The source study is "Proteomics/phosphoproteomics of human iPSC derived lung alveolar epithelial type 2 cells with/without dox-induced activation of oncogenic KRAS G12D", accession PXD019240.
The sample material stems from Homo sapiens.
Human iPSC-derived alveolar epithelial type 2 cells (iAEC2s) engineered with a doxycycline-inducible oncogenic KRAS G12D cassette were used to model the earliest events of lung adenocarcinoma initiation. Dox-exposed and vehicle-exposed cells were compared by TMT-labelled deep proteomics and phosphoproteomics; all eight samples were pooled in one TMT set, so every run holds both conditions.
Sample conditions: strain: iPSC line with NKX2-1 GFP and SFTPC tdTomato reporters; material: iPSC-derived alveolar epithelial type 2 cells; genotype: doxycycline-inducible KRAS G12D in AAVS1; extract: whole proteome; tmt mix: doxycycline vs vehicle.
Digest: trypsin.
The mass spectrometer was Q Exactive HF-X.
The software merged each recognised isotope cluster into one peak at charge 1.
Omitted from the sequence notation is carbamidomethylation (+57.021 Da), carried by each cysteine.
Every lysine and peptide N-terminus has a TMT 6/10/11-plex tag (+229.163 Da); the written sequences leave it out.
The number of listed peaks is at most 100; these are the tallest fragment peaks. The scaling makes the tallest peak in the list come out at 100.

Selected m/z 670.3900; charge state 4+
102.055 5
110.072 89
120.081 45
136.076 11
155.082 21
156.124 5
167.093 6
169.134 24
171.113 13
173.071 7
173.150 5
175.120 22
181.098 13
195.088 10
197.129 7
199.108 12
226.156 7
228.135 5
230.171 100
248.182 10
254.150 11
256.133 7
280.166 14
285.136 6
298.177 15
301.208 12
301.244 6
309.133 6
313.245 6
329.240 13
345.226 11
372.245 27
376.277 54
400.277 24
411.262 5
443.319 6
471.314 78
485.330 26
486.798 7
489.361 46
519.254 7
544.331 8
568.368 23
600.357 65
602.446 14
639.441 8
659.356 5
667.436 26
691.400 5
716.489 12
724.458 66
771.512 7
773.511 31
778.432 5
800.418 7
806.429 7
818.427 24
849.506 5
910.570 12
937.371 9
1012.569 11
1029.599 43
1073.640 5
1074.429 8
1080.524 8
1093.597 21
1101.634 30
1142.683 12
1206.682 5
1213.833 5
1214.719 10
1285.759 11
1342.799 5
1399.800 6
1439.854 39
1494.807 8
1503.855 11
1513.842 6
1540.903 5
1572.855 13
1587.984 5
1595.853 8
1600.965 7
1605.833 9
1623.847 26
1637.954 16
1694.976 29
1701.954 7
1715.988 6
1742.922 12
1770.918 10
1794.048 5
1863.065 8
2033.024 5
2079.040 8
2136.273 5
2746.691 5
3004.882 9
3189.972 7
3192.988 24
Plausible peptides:
  VAAPVGPVGPTPTVLPM[+15.9949]GAPVPRPR (almost certain, 99%)
Mods: oxidation on M17; Calculated mass: 2677.5305 Da; Explained intensity: 36%; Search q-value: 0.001; Protein's organism: Homo sapiens; Observed mass: 2677.531 Da; Order taken from the database: P7-G9, P10-T11, P12-V14, P16-M17, G18-P24
Fragment ions:
175.120 → y(1)+
230.171 → cleaved tag
301.244 → a(1)+
329.240 → b(1)+
400.277 → b(2)+
443.319 → a(3)+
471.314 → b(3)+
568.368 → b(4)+
639.441 → a(5)+
667.436 → b(5)+
724.458 → b(6)+
849.506 → y(8)+
1029.599 → y(10)-CH4SO+
1093.597 → y(10)+
1142.683 → y(11)-CH4SO+
1206.682 → y(11)+
1342.799 → y(13)-CH4SO+
1439.854 → y(14)-CH4SO+
1503.855 → y(14)+
1540.903 → y(15)-CH4SO+
1637.954 → y(16)-CH4SO+
1694.976 → y(17)-CH4SO+
1701.954 → y(16)+
1794.048 → y(18)-CH4SO+